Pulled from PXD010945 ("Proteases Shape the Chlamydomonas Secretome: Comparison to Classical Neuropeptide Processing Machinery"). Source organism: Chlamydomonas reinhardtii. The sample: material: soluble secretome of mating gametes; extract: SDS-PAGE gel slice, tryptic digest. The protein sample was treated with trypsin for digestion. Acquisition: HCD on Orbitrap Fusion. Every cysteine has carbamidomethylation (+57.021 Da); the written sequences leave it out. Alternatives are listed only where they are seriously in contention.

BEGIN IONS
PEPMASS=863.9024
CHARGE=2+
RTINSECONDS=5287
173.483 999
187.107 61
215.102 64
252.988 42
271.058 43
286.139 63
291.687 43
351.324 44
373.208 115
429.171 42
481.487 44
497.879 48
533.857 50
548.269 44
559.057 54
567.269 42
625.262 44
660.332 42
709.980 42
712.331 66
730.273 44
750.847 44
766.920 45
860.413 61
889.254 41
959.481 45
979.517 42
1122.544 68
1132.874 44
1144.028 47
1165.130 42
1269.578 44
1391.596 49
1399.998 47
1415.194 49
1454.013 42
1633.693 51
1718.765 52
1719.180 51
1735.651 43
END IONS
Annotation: 373.21 [y3], 1122.54 [y9], 712.33 [y12-18(2+)], 215.10 [b2], 286.14 [b3], 860.41 [y7], 187.11 [a2], 959.48 [y8], 1269.58 [y10], 660.33 [y5]
Ranked matches:
1. DVAATM(ox)YVAEWTPEK (firm)
Modifications: oxidation on M6
Error: -1.0 ppm
Cleavages seen: 8 of 14
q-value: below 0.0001